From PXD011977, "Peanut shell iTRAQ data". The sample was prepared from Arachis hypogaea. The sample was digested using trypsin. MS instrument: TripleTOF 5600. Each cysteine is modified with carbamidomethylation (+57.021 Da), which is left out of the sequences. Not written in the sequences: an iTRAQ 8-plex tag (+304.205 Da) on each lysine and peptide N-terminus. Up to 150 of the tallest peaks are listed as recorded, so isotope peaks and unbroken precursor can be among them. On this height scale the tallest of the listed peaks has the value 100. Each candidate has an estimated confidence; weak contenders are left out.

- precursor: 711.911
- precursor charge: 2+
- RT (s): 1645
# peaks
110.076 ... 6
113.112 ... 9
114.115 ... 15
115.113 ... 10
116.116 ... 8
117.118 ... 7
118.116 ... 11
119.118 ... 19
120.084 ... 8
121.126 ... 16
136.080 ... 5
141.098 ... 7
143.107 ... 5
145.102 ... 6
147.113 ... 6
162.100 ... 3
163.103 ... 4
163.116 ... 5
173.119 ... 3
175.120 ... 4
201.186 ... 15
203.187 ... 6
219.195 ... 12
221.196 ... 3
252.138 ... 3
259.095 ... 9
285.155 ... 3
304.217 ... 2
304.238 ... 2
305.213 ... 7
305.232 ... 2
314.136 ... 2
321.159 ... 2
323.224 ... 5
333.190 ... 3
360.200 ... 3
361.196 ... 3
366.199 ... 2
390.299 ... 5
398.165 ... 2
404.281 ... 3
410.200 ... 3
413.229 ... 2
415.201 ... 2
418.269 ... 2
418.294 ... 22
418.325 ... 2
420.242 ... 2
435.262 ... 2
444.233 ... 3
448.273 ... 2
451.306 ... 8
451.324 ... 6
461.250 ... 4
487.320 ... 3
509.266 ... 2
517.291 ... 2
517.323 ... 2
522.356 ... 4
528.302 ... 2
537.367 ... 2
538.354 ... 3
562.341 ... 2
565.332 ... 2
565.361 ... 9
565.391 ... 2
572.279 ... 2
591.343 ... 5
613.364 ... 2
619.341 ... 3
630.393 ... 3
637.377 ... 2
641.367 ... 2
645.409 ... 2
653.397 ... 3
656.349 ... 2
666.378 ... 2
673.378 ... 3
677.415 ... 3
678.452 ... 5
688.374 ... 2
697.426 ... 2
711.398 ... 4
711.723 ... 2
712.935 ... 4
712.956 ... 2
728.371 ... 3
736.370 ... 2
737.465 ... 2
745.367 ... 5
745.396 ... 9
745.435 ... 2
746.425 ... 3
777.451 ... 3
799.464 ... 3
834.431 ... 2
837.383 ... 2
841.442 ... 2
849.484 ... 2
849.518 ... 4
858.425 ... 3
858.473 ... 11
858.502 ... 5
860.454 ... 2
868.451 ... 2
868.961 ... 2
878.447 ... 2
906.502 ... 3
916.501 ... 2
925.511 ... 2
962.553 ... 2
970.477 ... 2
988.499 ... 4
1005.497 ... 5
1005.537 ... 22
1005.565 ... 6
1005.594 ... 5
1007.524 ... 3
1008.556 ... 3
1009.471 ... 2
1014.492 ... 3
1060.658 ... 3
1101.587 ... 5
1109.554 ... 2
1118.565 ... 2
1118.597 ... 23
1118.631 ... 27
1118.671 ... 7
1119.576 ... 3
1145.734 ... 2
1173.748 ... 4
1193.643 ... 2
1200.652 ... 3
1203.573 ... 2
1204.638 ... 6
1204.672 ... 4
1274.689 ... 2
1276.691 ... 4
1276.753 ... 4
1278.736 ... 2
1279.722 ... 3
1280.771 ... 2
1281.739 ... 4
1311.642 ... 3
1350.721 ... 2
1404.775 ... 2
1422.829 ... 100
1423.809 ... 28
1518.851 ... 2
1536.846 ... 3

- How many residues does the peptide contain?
  It contains 10 residues.

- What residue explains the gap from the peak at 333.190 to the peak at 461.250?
  The gap comes to 128.060. The residue that fits is glutamine (Q), residue mass 128.059.

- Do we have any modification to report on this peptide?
  No, nothing to report.

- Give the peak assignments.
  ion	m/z
y1	175.120
y3	333.190
y4	461.250
y6	688.374
y7	745.396
y8	858.473
y9	1005.537
b1	418.294
b2	565.361
b3	678.452
b5	849.518
y7-NH3	728.371
y8-NH3	841.442
a1	390.299
a2	537.367
tag ion	305.213
tag reporter	113.112
tag reporter	114.115
tag reporter	115.113
tag reporter	116.116
tag reporter	117.118
tag reporter	118.116
tag reporter	119.118

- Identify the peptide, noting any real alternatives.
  {"LFLGNLQASR": "firm"}

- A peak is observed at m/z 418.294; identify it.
  m/z 418.294 is identified as b1, representing the first residue (L), charge 1+.